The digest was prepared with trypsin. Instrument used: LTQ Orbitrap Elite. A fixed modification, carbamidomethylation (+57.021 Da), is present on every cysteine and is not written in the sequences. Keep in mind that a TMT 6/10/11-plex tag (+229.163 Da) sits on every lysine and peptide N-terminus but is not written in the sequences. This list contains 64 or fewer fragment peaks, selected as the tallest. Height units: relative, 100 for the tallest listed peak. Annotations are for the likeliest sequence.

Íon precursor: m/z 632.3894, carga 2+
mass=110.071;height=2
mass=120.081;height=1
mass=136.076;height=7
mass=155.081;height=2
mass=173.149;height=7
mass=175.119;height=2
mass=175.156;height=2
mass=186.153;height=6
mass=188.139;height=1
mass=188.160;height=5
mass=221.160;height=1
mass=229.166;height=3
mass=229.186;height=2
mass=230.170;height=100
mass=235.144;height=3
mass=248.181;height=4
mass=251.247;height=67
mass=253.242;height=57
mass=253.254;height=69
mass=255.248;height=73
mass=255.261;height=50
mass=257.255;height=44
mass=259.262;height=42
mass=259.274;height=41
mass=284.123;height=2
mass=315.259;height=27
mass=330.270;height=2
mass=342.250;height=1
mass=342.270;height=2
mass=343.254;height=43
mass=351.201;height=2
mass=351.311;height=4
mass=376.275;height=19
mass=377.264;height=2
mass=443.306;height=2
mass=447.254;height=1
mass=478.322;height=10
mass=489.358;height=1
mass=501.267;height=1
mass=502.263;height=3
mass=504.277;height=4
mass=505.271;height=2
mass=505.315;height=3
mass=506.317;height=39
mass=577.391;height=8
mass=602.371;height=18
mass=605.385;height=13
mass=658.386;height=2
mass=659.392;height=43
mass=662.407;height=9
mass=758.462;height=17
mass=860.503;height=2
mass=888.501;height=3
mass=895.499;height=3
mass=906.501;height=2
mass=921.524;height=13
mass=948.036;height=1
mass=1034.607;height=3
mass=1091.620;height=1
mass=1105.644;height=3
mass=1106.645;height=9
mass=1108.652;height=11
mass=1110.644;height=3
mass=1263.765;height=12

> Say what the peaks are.
376.275 is y1 +K | 505.315 is y2 +E | 602.371 is y3 +P | 659.392 is y4 +G | 758.462 is y5 +V | 921.524 is y6 +Y | 343.254 is b1 +L | 506.317 is b2 +Y | 605.385 is b3 +V | 662.407 is b4 +G | 888.501 is b6 +PE | 315.259 is a1 | 478.322 is a2 | 577.391 is a3 | 860.503 is a6 | 1263.765 is precursor | 284.123 is GPE internal | 136.076 is immonium Y | 230.170 is whole tag

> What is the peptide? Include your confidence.
LYVGPEK - 0.99

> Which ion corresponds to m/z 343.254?
Ion b1 is the peak at m/z 343.254: the first residue (L), charge 1+.

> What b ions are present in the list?
b1, b2, b3, b4 and b6.

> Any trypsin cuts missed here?
No, none.

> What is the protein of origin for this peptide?
FAM20 C-terminal domain-containing protein (MGAL_10B039958, A0A8B6DT47), residues 457 to 463 (other genes whose proteins hold it: 1).